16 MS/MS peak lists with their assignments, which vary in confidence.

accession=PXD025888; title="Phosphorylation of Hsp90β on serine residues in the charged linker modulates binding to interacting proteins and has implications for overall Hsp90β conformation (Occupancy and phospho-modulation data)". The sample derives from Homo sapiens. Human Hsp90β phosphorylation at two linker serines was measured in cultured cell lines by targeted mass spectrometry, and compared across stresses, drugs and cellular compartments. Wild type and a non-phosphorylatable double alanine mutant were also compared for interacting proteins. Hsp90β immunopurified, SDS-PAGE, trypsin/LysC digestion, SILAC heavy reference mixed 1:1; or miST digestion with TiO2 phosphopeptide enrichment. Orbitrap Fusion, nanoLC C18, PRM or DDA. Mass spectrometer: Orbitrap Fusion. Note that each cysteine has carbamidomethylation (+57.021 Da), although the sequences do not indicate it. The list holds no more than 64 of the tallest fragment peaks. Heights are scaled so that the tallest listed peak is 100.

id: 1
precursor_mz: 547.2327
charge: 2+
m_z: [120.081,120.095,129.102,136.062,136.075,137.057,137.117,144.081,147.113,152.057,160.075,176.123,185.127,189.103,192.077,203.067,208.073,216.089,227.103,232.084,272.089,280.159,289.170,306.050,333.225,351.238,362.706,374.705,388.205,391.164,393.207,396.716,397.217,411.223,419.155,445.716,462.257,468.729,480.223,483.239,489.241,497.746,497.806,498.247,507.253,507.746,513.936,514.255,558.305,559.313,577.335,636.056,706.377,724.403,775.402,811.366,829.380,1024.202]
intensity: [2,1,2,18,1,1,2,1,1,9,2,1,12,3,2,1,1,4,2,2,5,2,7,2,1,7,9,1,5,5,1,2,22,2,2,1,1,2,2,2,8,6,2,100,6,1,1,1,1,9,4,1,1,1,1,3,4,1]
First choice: SDS(ph)FPER(+10)R(+10)
How sure: 0.99
Competing matches: -
Matched peaks: 120.081 Imm-F; 185.127 y1; 203.067 b2; 227.103 int PE; 272.089 b3-H3PO4; 289.170 y4++; 333.225 y2-H2O; 351.238 y2; 362.706 y5++; 393.207 int PER(+10); 397.217 y6-H3PO4++; 419.155 b4-H3PO4; 498.247 parent-H3PO4++; 577.335 y4; 724.403 y5; 811.366 b7-H3PO4

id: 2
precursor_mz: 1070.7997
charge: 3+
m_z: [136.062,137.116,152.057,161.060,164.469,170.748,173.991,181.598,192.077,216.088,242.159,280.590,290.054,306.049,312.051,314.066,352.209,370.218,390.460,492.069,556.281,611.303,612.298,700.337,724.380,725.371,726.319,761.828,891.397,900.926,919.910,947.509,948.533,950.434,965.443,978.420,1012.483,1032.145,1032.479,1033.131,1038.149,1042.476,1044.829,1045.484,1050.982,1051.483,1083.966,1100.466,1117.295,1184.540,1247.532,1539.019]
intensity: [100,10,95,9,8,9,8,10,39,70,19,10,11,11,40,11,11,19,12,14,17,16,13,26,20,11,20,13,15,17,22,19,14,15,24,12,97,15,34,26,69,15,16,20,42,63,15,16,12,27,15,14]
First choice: unknown

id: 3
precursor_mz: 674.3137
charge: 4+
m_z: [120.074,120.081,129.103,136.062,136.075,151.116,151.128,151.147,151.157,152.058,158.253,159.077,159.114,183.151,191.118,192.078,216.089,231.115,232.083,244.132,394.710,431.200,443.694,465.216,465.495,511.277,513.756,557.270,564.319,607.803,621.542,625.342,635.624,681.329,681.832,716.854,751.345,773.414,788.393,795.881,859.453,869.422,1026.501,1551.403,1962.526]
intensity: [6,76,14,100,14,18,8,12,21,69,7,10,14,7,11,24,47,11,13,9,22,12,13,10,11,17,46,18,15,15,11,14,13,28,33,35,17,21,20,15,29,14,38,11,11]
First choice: unassigned

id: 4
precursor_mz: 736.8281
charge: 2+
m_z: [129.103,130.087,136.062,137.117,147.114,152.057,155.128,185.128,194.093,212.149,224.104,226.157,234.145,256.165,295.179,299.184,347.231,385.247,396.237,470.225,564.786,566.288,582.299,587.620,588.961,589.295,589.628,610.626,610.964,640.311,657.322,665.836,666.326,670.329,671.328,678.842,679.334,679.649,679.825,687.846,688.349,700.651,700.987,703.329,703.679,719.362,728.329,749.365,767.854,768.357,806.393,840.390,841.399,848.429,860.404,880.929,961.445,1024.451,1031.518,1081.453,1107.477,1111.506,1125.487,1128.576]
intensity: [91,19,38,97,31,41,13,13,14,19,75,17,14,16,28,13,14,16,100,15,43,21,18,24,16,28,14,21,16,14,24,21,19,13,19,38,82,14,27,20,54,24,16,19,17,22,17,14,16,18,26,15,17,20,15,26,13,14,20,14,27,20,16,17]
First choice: no reliable match

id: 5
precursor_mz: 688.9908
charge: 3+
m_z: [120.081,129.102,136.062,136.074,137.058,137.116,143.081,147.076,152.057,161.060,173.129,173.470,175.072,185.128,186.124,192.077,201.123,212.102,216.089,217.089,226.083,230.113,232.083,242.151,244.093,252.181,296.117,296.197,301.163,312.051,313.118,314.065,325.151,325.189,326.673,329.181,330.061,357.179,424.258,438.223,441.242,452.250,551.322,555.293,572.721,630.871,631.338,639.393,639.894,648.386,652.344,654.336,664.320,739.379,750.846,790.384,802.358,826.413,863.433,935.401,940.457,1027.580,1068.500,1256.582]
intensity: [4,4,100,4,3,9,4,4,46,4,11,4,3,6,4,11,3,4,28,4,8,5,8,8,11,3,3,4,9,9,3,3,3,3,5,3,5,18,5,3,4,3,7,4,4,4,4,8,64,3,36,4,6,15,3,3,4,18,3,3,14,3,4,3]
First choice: SSS(ph)LIQLTSQNSSPNQQR(+10)
How sure: 0.50
Competing matches: SSSLIQLTS(ph)QNSSPNQQR(+10), 0.15; SSSLIQLT(ph)SQNSSPNQQR(+10), 0.15; S(ph)SSLIQLTSQNSSPNQQR(+10), 0.10
Matched peaks, taking the likeliest candidate: 147.076 a2; 175.072 b2; 185.128 y1; 244.093 b3-H3PO4; 314.065 a3; 326.673 y5++; 357.179 b4-H3PO4; 441.242 y3; 555.293 y4; 652.344 y5; 739.379 y6; 826.413 y7; 940.457 y8; 1027.580 b10-H3PO4; 1068.500 y9; 1256.582 y11

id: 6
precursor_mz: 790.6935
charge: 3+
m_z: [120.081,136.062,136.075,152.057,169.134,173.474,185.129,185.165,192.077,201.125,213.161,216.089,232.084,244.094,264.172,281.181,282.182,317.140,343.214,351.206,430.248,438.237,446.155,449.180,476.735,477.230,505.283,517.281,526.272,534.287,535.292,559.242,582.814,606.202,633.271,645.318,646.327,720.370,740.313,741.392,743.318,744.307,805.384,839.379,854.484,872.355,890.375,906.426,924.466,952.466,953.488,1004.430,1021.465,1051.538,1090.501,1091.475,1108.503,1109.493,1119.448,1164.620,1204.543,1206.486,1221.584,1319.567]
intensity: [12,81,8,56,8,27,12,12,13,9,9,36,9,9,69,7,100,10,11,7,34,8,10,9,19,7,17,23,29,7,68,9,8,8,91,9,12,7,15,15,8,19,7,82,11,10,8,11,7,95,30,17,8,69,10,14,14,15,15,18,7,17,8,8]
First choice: R(+10)PPS(ph)PDVIVLSDNEQPSS(ph)PR(+10)
How sure: 0.98
Competing matches: -
Matched peaks: 185.129 y1; 185.165 int VI-CO; 201.125 int LS; 213.161 int VI; 216.089 y3-H2O++; 244.094 int NE; 264.172 b2; 282.182 y2; 317.140 y5++; 343.214 b3-H2O; 351.206 y3-H3PO4; 430.248 b4-H3PO4; 438.237 y4-H3PO4; 446.155 int SDNE; 449.180 y3; 476.735 b8++; 477.230 b8++ M+1; 526.272 b9++; 535.292 y5-H3PO4; 582.814 b10++; 633.271 y5; 740.313 b6; 741.392 b7-H3PO4; 743.318 y6-H2O; 744.307 y6-NH3; 805.384 b14++; 839.379 b7; 854.484 b8-H3PO4; 872.355 y7-H2O; 890.375 y7; 924.466 a8; 952.466 b8; 1004.430 y8; 1021.465 y9-H3PO4; 1051.538 b9; 1108.503 y10-H3PO4; 1109.493 y10-H3PO4 M+1; 1119.448 y9; 1164.620 b10; 1206.486 y10; 1221.584 y11-H3PO4; 1319.567 y11

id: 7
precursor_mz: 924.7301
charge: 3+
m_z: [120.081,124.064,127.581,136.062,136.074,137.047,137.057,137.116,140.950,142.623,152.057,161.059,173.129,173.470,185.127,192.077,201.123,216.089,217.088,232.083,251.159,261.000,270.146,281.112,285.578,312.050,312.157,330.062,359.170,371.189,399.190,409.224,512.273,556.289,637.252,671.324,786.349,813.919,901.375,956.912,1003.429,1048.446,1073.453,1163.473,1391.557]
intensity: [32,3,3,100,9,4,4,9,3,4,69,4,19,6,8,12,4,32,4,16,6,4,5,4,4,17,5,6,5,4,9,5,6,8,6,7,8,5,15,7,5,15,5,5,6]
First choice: SLS(ph)EINK(+8)PNFYNNDFDDDFSHR(+10)
How sure: 0.85
Competing matches: S(ph)LSEINK(+8)PNFYNNDFDDDFSHR(+10), 0.15
Matched peaks, taking the likeliest candidate: 120.081 Imm-F; 136.074 Imm-Y; 173.129 a2; 185.127 y1; 201.123 b2; 270.146 b3-H3PO4; 359.170 int PNF; 399.190 b4-H3PO4; 409.224 y3; 512.273 b5-H3PO4; 556.289 y4; 671.324 y5; 786.349 y6; 813.919 b14-H3PO4++; 901.375 y7; 956.912 y15++; 1048.446 y8; 1073.453 y17-NH3++; 1163.473 y9; 1391.557 y11

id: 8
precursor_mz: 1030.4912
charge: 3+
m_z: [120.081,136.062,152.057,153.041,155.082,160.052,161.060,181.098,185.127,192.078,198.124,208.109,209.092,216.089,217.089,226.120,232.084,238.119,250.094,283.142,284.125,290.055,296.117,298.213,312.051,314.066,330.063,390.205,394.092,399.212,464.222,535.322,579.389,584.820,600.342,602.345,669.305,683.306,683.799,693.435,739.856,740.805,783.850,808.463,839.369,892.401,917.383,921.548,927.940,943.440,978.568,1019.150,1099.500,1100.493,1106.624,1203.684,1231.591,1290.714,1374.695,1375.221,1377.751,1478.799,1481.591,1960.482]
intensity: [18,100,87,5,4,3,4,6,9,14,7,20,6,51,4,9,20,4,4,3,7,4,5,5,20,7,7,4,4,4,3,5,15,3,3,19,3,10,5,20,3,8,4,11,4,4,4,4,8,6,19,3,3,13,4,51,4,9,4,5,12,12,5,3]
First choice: QPPGTQQSHSS(ph)PGEITSSPQGLDNPALLR(+10)
How sure: 0.40
Competing matches: QPPGTQQS(ph)HSSPGEITSSPQGLDNPALLR(+10), 0.30; QPPGTQQSHS(ph)SPGEITSSPQGLDNPALLR(+10), 0.15
Matched peaks, taking the likeliest candidate: 185.127 y1; 198.124 a2; 208.109 b2-H2O; 209.092 b2-NH3; 226.120 b2; 283.142 int PQG; 284.125 int PGE; 298.213 y2; 464.222 b5-NH3; 579.389 y5; 602.345 y11++; 693.435 y6; 740.805 b14-H2O++; 808.463 y7; 921.548 y8; 943.440 b9-H2O; 978.568 y9; 1106.624 y10; 1203.684 y11; 1290.714 y12; 1377.751 y13; 1478.799 y14; 1481.591 b14-NH3

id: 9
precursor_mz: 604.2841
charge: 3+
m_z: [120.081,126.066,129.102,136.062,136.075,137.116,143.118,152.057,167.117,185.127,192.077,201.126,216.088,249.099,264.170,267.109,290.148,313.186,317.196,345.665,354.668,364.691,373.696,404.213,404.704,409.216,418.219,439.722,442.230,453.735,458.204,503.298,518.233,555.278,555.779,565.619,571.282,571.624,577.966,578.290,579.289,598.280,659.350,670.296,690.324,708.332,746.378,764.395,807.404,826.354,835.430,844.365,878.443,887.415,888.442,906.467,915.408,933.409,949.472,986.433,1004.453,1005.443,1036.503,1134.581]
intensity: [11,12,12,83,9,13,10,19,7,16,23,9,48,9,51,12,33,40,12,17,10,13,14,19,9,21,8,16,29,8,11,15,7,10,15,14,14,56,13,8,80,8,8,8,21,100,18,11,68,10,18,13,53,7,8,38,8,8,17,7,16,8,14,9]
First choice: R(+10)PAS(ph)VSSSAAVEHEQR(+10)
How sure: 0.85
Competing matches: R(+10)PASVS(ph)SSAAVEHEQR(+10), 0.10
Matched peaks, taking the likeliest candidate: 167.117 y1-H2O; 185.127 y1; 249.099 int EH-H2O; 264.170 b2; 267.109 int EH; 290.148 y4++; 313.186 y2; 317.196 b3-H2O; 345.665 y5-H2O++; 354.668 y5++; 418.219 b9-H3PO4++; 439.722 y7++; 442.230 y3; 453.735 b10-H3PO4++; 458.204 b9-H2O++; 503.298 b5-H3PO4; 571.624 parent-H3PO4+++; 579.289 y4; 598.280 parent-H2O+++; 670.296 b6-H2O; 690.324 y5-H2O; 708.332 y5; 764.395 b8-H3PO4; 807.404 y6; 835.430 b9-H3PO4; 844.365 b8-H2O; 878.443 y7; 906.467 b10-H3PO4; 915.408 b9-H2O; 933.409 b9; 949.472 y8; 986.433 b10-H2O; 1004.453 b10; 1005.443 b10 M+1; 1036.503 y9; 1134.581 b12-H3PO4

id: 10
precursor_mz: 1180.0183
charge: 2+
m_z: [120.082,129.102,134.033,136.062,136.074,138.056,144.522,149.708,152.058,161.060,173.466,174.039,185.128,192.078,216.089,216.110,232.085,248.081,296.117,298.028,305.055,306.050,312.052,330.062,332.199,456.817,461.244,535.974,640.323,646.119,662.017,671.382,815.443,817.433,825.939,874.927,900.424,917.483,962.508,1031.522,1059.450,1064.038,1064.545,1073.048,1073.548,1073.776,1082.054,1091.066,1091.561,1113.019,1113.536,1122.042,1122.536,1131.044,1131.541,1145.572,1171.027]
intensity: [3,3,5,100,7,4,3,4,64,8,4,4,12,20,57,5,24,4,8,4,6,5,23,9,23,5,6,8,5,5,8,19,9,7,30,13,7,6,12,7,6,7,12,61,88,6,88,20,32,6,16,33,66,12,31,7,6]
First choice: ELSNS(ph)PLR(+10)ENS(ph)FGSPLEFR(+10)
How sure: 0.60
Competing matches: ELS(ph)NSPLR(+10)ENS(ph)FGSPLEFR(+10), 0.30
Matched peaks, taking the likeliest candidate: 120.082 Imm-F; 185.128 y1; 332.199 y2; 461.244 y3; 671.382 y5; 815.443 y7; 825.939 y14-H3PO4++; 874.927 y14++; 962.508 y8; 1031.522 y9-H3PO4; 1131.044 parent-H3PO4++; 1131.541 parent-H3PO4++ M+1; 1145.572 y10-H3PO4; 1171.027 parent-H2O++

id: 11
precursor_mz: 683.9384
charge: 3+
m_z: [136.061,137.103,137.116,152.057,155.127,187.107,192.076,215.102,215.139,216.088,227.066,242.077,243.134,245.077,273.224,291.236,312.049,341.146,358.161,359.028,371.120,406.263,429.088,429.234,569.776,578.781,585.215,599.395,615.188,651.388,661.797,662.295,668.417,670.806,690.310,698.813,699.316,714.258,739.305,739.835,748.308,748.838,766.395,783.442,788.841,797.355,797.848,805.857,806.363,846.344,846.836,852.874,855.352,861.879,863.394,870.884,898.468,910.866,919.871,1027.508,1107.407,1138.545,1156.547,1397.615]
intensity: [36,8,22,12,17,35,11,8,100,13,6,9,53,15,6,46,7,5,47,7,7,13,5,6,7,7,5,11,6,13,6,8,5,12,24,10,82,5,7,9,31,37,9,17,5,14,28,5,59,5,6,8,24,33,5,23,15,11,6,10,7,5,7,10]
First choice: IEDVGS(ph)DEEDDS(ph)GK(+8)DK(+8)K(+8)
How sure: 0.99
Competing matches: -
Matched peaks: 137.116 y1-H2O; 155.127 y1; 187.107 int DV-CO; 215.102 int DV; 215.139 a2; 227.066 int ED-H2O; 243.134 b2; 245.077 int ED; 273.224 y2-H2O; 291.236 y2; 358.161 b3; 406.263 y3; 578.781 y10-H3PO4++; 599.395 y5; 668.417 y6-H3PO4; 748.308 y13-H3PO4++; 766.395 y6; 783.442 y7-H3PO4; 855.352 y15-H3PO4++; 898.468 y8-H3PO4; 919.871 y16-H3PO4++; 1027.508 y9-H3PO4; 1156.547 y10-H3PO4

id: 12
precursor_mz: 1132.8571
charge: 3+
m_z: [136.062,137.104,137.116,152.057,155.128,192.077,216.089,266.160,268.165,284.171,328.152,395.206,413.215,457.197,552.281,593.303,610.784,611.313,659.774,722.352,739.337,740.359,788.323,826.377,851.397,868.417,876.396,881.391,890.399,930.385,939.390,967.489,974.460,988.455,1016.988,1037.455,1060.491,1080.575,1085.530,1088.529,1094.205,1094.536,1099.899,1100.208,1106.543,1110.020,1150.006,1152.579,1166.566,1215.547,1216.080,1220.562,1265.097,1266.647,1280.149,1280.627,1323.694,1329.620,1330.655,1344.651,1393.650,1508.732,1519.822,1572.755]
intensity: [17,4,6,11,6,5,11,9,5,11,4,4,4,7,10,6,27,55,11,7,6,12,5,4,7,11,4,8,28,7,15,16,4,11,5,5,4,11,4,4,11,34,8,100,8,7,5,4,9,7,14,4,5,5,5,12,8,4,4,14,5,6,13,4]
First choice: TR(+10)S(ph)QSSER(+10)GNDQESSQPVGSVIVQEPTEEK(+8)
How sure: 0.40
Competing matches: TR(+10)SQS(ph)SER(+10)GNDQESSQPVGSVIVQEPTEEK(+8), 0.35; TR(+10)SQSS(ph)ER(+10)GNDQESSQPVGSVIVQEPTEEK(+8), 0.25
Matched peaks, taking the likeliest candidate: 137.116 y1-H2O; 155.128 y1; 266.160 y2-H2O; 268.165 b2; 284.171 y2; 328.152 int EPT; 395.206 y3-H2O; 413.215 y3; 457.197 int EPTE; 552.281 b5-H3PO4; 593.303 y5-H2O; 610.784 b11-H3PO4++; 611.313 y5; 659.774 b11++; 722.352 y6-H2O; 739.337 b13-H3PO4++; 740.359 y6; 788.323 b13++; 826.377 b15-H3PO4++; 851.397 y7-NH3; 868.417 y7; 890.399 b16-H3PO4++; 930.385 b16-H2O++; 939.390 b16++; 967.489 y8; 988.455 b18-H3PO4++; 1037.455 b18++; 1060.491 b20-H3PO4++; 1080.575 y9; 1088.529 y20-H2O++; 1100.208 parent-H3PO4+++; 1110.020 b21-H3PO4++; 1150.006 b21-H2O++; 1166.566 b22-H3PO4++; 1215.547 b22++; 1216.080 b23-H3PO4++; 1220.562 b11-H3PO4; 1265.097 b23++; 1323.694 y12; 1330.655 y24++; 1344.651 b25-H3PO4++; 1393.650 b25++; 1519.822 y14; 1572.755 b29-H3PO4++

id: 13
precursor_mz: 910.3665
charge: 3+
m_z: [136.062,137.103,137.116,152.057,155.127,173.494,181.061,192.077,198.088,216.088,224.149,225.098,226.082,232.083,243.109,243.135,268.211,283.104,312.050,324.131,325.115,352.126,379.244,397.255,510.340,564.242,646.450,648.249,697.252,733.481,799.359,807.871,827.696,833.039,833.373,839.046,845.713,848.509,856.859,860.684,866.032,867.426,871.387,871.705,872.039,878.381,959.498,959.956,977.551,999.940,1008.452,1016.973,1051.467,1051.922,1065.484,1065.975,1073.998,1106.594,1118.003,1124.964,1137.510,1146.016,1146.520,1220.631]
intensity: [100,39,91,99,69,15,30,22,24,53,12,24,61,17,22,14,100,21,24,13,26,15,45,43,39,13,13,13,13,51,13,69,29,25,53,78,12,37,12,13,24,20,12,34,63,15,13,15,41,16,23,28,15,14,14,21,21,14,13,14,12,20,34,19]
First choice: QNGSNDS(ph)DR(+10)YS(ph)DNEEDSK(+8)IELK(+8)
How sure: 0.90
Competing matches: -
Matched peaks: 137.116 y1-H2O; 155.127 y1; 225.098 b2-H2O; 226.082 b2-NH3; 243.109 b2; 268.211 y2; 283.104 b3-NH3; 379.244 y3-H2O; 397.255 y3; 510.340 y4; 646.450 y5; 733.481 y6; 833.373 y13++; 848.509 y7; 867.426 y14-H3PO4++; 977.551 y8; 1008.452 y16-H3PO4++; 1106.594 y9; 1220.631 y10

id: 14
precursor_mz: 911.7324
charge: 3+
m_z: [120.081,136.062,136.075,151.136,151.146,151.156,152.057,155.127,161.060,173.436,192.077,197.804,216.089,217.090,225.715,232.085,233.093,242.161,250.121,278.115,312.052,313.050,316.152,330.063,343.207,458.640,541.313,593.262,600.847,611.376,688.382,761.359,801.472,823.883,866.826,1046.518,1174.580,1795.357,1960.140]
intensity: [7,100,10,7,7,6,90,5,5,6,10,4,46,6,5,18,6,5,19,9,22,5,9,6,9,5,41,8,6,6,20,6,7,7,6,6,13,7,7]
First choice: not identified

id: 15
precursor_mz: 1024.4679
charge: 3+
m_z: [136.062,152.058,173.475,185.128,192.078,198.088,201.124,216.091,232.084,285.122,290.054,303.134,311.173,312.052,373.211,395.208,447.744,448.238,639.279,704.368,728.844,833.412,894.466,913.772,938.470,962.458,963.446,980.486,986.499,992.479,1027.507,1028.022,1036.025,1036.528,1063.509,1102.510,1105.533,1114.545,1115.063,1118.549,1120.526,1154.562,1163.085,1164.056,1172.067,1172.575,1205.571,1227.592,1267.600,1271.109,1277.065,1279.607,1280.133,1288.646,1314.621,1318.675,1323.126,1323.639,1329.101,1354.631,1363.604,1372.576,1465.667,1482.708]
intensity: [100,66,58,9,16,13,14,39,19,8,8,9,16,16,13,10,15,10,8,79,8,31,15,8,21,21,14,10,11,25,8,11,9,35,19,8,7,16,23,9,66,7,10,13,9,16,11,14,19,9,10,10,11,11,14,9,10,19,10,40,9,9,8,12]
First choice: LSQSSQDSS(ph)PVR(+10)NLQSFGTEEPAYSTR(+10)
How sure: 0.80
Competing matches: LSQSSQDS(ph)SPVR(+10)NLQSFGTEEPAYSTR(+10), 0.15
Matched peaks, taking the likeliest candidate: 185.128 y1; 201.124 b2; 285.122 int SQS-H2O; 303.134 int SQS; 311.173 b3-H2O; 373.211 y3; 704.368 y6; 833.412 y7; 938.470 y16++; 962.458 y8; 963.446 y8 M+1; 1028.022 y18-NH3++; 1036.528 y18++; 1063.509 y9; 1102.510 y10-H2O; 1120.526 y10; 1172.067 y21-H3PO4++; 1172.575 y21-H3PO4++ M+1; 1267.600 y11; 1279.607 y23-H3PO4++; 1323.126 y24-H3PO4++; 1323.639 y24-H3PO4++ M+1; 1354.631 y12; 1363.604 y24-NH3++; 1465.667 y13-NH3

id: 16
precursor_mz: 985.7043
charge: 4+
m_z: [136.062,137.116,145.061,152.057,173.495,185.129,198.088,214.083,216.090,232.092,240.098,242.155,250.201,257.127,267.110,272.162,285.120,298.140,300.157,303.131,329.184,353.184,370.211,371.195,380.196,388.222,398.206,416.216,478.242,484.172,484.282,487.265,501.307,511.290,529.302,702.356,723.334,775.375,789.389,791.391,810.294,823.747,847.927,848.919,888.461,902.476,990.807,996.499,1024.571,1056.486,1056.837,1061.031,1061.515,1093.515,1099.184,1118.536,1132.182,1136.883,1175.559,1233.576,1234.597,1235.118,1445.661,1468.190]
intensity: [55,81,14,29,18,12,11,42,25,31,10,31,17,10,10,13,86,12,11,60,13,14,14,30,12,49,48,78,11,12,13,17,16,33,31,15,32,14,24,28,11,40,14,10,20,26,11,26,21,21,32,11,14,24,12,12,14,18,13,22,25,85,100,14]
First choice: SGSALLQSQS(ph)STEDPK(+8)DEPAELK(+8)PDSEDLSSQSSASK(+8)
How sure: 0.35
Competing matches: SGSALLQSQSS(ph)TEDPK(+8)DEPAELK(+8)PDSEDLSSQSSASK(+8), 0.30; SGSALLQS(ph)QSSTEDPK(+8)DEPAELK(+8)PDSEDLSSQSSASK(+8), 0.20; SGSALLQSQSST(ph)EDPK(+8)DEPAELK(+8)PDSEDLSSQSSASK(+8), 0.10
Matched peaks, taking the likeliest candidate: 137.116 y1-H2O; 145.061 b2; 185.129 int AL; 214.083 b3-H2O; 232.092 b3; 242.155 int LQ; 250.201 int LK(+8); 272.162 int SAL; 285.120 b4-H2O; 298.140 int EPA; 303.131 b4; 329.184 int LQS; 388.222 a5; 398.206 b5-H2O; 416.216 b5; 478.242 int EDPK(+8); 487.265 y5; 501.307 a6; 511.290 b6-H2O; 529.302 b6; 702.356 y7; 723.334 y14++; 789.389 y8; 791.391 y15++; 823.747 y23+++; 847.927 y16++; 902.476 y9; 996.499 y19++; 1061.031 y20++; 1118.536 y21++; 1233.576 y12; 1234.597 y12 M+1; 1235.118 y23++; 1445.661 y14